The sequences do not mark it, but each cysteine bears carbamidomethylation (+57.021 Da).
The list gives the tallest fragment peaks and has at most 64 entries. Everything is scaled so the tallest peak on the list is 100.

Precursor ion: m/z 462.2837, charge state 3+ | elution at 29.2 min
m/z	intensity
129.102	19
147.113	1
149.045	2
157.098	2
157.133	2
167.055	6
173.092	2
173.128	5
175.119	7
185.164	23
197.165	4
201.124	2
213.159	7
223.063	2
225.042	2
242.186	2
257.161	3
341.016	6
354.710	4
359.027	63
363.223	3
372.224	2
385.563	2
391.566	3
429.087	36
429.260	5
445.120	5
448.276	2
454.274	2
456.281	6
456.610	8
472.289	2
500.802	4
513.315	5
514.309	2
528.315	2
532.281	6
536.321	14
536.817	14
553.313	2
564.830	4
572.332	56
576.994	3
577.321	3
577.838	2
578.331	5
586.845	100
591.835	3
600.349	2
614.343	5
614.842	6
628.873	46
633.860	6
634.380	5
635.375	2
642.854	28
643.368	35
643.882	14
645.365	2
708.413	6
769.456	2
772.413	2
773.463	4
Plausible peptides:
- VLTAARKLAGATGR (99%)
Modified residues: none; Formula: C59H109N21O17; Calculated mass: 1383.8310 Da; Precursor error: -1.3 ppm; Share of listed intensity explained: 32%; Cleavages seen: 9 of 13; From protein: Peroxisomal 2,4-dienoyl-CoA reductase [(3E)-enoyl-CoA-producing] (DECR2, Q9NUI1); Organism: Homo sapiens; Neutral mass: 1383.829 Da; Order taken from the database: A9-G13
Assignments:
  175.119 y1
  185.164 a2
  213.159 b2
  391.566 y12^3
  429.260 y13^3
  456.281 b5
  456.610 p-NH3^3
  500.802 y10^2
  532.281 y6
  536.321 y11^2
  577.838 y12-H2O^2
  578.331 y12-NH3^2
  586.845 y12^2
  634.380 y13-H2O^2
  645.365 y7
  773.463 y8

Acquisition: The sample was prepared from Homo sapiens. Proteins were cut into peptides with trypsin. Peptides were fragmented with HCD.